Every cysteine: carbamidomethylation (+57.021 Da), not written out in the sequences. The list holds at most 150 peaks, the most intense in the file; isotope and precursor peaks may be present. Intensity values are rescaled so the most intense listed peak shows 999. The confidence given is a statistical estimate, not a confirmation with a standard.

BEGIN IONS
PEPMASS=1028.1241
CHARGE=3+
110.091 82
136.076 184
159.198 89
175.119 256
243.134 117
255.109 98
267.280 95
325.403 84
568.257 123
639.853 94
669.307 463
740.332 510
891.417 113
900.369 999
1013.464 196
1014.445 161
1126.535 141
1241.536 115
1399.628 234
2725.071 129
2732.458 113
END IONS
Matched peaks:
ion	m/z
imm. Y	136.076
y1	175.119
b2	243.134
y4	568.257
y5	669.307
y6	740.332
y7	900.369
y8	1013.464
y9	1126.535
y12	1399.628
Call: ELEEGSMMDLIQGSYGTDLLCATMFDR [very likely, 90%]
Molecular formula: C129H204N32O47S4
Calculated mass: 3081.3439 Da
Bond coverage: 9 of 26
Taxon: Trypanosoma brucei

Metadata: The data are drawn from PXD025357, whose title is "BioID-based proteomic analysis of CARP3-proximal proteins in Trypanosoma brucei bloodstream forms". The specimen is from Trypanosoma brucei. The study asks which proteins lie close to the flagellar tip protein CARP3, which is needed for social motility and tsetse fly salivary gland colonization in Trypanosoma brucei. The sample: material: cells; time: bloodstream form. Proteins were proteolysed with trypsin. Recorded on Q Exactive. The software merged each recognised isotope cluster into one peak at charge 1.